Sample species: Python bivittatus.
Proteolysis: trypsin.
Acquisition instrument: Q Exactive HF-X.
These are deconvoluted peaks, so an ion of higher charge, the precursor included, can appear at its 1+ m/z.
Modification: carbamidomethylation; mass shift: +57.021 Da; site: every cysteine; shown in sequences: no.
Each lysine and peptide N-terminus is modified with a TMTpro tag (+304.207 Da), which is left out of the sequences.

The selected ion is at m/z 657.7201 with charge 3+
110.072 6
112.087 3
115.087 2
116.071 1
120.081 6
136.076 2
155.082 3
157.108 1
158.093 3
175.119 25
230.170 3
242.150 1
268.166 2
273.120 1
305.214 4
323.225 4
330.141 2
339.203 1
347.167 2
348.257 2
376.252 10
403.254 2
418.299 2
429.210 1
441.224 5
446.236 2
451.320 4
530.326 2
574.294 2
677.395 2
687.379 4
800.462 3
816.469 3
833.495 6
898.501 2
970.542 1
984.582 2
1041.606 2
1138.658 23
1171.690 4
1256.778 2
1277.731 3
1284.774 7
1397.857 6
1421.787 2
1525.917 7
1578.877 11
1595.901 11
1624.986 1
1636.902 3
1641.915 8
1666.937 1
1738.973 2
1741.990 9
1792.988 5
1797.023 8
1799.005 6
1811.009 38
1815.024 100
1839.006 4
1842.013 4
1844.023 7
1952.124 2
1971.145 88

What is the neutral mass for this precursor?
1970.138 Da, obtained as 3 × (m/z − 1.00728).

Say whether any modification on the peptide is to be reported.
No.

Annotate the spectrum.
112.087 [R-NH3 immonium], 120.081 [F immonium], 157.108 [y1-H2O+], 158.093 [y1-NH3+], 175.119 [y1+], 242.150 [internal GLA], 268.166 [internal PGL], 273.120 [y2-NH3+], 305.214 [whole tag], 330.141 [y3-NH3+], 339.203 [internal PGLA], 347.167 [y3+], 348.257 [a1+], 376.252 [b1+], 429.210 [y4-NH3+], 446.236 [y4+], 530.326 [b3+], 574.294 [y5+], 677.395 [b4+], 687.379 [y6+], 800.462 [y7+], 816.469 [b5-NH3+], 833.495 [b5+], 970.542 [b7-NH3+], 984.582 [y9+], 1041.606 [y10+], 1138.658 [y11+], 1171.690 [b9+], 1256.778 [a10+], 1277.731 [y12-NH3+], 1284.774 [b10+], 1397.857 [b11+], 1525.917 [b12+], 1578.877 [y15-NH3+], 1595.901 [y15+], 1624.986 [b13+], 1797.023 [b15+], 1971.145 [parent+]

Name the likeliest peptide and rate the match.
APGFRPGLAILQVGDR (confidence 99%)